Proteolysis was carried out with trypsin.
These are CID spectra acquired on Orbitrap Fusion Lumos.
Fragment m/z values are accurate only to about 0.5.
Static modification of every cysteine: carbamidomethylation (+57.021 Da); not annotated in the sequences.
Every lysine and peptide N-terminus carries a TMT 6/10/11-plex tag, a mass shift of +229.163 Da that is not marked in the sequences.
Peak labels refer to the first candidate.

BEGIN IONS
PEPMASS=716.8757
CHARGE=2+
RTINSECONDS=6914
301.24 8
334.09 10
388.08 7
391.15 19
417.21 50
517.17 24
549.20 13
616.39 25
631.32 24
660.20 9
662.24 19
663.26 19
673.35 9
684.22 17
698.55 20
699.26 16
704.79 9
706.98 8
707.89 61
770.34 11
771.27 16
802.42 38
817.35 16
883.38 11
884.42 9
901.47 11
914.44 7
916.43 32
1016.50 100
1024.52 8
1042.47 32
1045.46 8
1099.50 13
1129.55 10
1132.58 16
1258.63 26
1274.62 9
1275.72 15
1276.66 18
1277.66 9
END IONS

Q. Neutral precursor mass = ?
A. Using (m/z − 1.00728) × 2, the mass is 1431.737 Da.

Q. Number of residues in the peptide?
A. Its length is 11 residues.

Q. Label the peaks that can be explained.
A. 1016.50 = b8, 707.89 = parent-H2O++, 417.21 = y3, 802.42 = b6, 916.43 = y8, 1258.63 = b10, 616.39 = b4, 517.17 = b3, 631.32 = y5, 1132.58 = y10, 817.35 = y7, 883.38 = b7-H2O, 901.47 = b7, 1129.55 = b9, 673.35 = b5, 301.24 = b1, 1045.46 = y9, 388.08 = b2

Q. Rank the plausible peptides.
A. ASEVGEVDLER
Match probability: 99%